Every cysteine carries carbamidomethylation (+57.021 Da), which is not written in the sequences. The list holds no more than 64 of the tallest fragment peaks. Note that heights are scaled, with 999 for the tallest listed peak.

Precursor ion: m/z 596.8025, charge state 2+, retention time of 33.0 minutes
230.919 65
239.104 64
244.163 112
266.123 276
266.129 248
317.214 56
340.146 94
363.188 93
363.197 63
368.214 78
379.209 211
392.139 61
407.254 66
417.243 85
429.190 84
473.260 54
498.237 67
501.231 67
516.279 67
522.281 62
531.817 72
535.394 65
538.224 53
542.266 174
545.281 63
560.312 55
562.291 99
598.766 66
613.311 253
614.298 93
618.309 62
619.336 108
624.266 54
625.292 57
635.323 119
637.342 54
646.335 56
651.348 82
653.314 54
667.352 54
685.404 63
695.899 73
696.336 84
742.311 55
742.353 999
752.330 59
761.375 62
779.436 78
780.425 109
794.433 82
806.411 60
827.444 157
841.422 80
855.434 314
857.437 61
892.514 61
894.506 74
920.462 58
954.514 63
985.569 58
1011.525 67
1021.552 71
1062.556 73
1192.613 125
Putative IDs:
- GAHIYAEIVGY (confidence 99%)
Modified residues: none; Chemical formula: C56H81N13O16; Theoretical neutral mass: 1191.5924 Da; Precursor mass error: -1.7 ppm; Share of listed intensity explained: 41%; Bonds covered: 8 of 10; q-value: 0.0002; Taxon: Escherichia coli; Observed mass: 1191.590 Da; Termini: one end was not made by the enzyme
Peak assignments: 742.353 b7 | 855.434 b8 | 266.123 b3 | 613.311 b6 | 379.209 b4 | 542.266 b5 | 827.444 a8 | 562.291 y5-H2O | 651.348 y6 | 1011.525 b10 | 239.104 y2 | 954.514 b9

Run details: The study's record names Saccharomyces cerevisiae and Escherichia coli str. K-12 substr. W3110. The sample: extract: newly synthesised protein eluate (amino acid-blocked streptavidin beads). Protein digestion was performed with trypsin. Instrument = Bruker Daltonics timsTOF series.